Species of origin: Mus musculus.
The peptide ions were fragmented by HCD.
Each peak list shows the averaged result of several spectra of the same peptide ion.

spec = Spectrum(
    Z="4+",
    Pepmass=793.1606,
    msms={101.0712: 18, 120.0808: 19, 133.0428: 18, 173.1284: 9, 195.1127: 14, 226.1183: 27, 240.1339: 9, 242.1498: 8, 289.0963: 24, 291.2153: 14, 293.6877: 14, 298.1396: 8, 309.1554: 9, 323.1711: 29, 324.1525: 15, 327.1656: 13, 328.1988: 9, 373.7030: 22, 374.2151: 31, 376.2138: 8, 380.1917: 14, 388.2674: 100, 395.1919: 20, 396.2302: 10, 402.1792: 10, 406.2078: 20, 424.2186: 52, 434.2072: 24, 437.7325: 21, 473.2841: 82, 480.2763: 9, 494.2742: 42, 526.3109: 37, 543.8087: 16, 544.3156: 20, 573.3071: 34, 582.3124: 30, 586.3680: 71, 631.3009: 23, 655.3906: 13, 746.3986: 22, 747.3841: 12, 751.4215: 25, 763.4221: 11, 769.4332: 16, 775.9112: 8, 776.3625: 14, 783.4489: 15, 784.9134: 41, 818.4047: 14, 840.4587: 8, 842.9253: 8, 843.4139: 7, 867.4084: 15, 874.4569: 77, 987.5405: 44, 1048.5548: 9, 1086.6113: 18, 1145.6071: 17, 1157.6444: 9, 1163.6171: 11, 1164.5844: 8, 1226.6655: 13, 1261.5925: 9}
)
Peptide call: [iTRAQ4plex]-ASAVLC[Carbamidomethyl]QIVASIQPPQTPPEAPQSS[Phospho]PK[iTRAQ4plex] [75%]; or [iTRAQ4plex]-ASAVLC[Carbamidomethyl]QIVASIQPPQTPPEAPQS[Phospho]SPK[iTRAQ4plex] [25%]
Annotated peaks (first sequence):
291.2153 → y1
388.2674 → y2
867.4084 → y6
434.2072 → y6^2+
1261.5925 → y10
631.3009 → y10^2+
374.2151 → b3
473.2841 → b4
586.3680 → b5
746.3986 → b6
874.4569 → b7
987.5405 → b8
1086.6113 → b9
1157.6444 → b10
544.3156 → y4-98
769.4332 → y6-98
1163.6171 → y10-98
582.3124 → y10-98^2+
1226.6655 → b11-18
195.1127 → int. PP
226.1183 → int. QP
242.1498 → int. QI
289.0963 → int. C[Carbamidomethyl]Q
298.1396 → int. PEA
309.1554 → int. PQT-18
323.1711 → int. QPP
324.1525 → int. PPE
327.1656 → int. PQT
395.1919 → int. PPEA
402.1792 → int. LC[Carbamidomethyl]Q
424.2186 → int. PPQT
101.0712 → Imm-Q
133.0428 → Imm-C(cam)